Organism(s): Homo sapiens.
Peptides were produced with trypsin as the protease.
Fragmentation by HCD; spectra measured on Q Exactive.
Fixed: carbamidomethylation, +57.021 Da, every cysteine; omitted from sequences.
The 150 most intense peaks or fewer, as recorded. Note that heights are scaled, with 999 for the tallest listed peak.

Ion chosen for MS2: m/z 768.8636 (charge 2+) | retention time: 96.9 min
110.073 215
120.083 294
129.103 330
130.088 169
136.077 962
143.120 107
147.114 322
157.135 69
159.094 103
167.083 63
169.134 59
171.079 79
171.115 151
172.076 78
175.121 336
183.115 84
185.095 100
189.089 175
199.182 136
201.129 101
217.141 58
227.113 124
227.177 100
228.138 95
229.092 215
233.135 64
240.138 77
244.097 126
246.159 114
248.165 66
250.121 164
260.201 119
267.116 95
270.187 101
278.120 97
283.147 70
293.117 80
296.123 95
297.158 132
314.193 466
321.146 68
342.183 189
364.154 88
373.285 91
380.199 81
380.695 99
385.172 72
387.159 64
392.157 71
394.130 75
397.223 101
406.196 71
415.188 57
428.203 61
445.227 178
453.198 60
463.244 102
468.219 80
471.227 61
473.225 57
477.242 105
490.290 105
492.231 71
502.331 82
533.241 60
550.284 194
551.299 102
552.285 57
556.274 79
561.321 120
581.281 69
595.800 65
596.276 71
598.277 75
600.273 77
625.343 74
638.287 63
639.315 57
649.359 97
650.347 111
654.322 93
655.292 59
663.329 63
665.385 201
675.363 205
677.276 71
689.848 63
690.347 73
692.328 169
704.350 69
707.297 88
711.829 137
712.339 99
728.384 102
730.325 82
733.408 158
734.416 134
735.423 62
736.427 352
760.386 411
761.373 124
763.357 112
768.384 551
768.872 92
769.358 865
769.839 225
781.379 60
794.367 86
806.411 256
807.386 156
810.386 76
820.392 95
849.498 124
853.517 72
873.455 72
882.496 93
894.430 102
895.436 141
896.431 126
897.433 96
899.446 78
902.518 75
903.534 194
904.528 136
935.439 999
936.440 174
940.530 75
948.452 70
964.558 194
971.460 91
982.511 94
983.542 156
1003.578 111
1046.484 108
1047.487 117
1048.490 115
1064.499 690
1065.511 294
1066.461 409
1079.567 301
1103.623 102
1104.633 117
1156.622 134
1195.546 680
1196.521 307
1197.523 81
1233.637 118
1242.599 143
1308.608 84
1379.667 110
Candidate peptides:
- GGGGLMEEMNAMLAR (99%)
Formula: C61H105N19O21S3
Calculated monoisotopic mass: 1535.6895 Da
Precursor mass error: +15.1 ppm
Intensity explained: 25%
Bonds covered: 12 of 14
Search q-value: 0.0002
Organism: Homo sapiens
Order not fixed by the main ion series: M12-L13
Fragment annotation:
172.076 → b3
175.121 → y1
228.138 → internal-GGL
229.092 → b4
246.159 → y2
342.183 → b5
445.227 → a6
468.219 → y8^2+
473.225 → b6
490.290 → y4
561.321 → y5
598.277 → y10^2+
675.363 → y6
711.829 → y13^2+
806.411 → y7
935.439 → y8
936.440 → y8 M+1
1046.484 → y9-H2O
1047.487 → y9-NH3
1048.490 → y9-NH3 M+1
1064.499 → y9
1065.511 → y9 M+1
1195.546 → y10
1308.608 → y11